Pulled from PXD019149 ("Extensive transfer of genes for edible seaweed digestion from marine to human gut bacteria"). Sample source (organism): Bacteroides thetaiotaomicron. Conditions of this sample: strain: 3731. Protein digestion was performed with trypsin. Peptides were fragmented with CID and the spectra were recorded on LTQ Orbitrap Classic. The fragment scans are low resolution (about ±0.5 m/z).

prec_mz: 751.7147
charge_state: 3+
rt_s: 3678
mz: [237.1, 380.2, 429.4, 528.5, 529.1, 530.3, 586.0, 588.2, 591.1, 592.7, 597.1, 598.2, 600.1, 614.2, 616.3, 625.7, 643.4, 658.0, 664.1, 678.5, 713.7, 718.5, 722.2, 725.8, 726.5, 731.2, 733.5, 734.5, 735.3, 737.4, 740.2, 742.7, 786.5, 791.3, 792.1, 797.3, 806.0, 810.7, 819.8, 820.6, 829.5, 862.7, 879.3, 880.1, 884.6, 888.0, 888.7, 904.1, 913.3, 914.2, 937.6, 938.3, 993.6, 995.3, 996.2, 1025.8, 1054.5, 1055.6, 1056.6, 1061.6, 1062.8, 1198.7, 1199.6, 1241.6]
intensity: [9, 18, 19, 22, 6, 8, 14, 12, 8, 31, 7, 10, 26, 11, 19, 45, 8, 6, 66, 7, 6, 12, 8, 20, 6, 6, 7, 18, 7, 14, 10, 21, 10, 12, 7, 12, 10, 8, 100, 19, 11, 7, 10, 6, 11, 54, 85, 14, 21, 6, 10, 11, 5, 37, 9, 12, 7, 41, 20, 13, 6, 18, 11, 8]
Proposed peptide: TYDVHGIQFHPESVLTPQGK - confident, 99%
Precursor mass error: -0.1 ppm; Cleavages seen: 14 of 19; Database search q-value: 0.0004; Precursor neutral mass: 2252.122 Da; Order not fixed by the main ion series: Q8-F9, P11-E12, S13-V14, P17-Q18, G19-K20
Assigned peaks: 237.1 is a2 | 380.2 is b3 | 429.4 is y4 | 528.5 is y10^2 | 530.3 is y5 | 592.7 is y16^3 | 597.1 is y11^2 | 600.1 is b10^2 | 616.3 is b5 | 625.7 is y17^3 | 643.4 is y6 | 664.1 is y18^3 | 718.5 is y19^3 | 734.5 is y13^2 | 786.5 is b7 | 791.3 is y14^2 | 806.0 is b14^2 | 819.8 is y15^2 | 829.5 is y8 | 862.7 is b15^2 | 879.3 is y16-H2O^2 | 888.0 is y16^2 | 904.1 is b16-H2O^2 | 913.3 is b16^2 | 937.6 is y17^2 | 995.3 is y18^2 | 1025.8 is b18^2 | 1055.6 is y10 | 1056.6 is y10 M+1 | 1061.6 is b9 | 1198.7 is b10 | 1199.6 is b10 M+1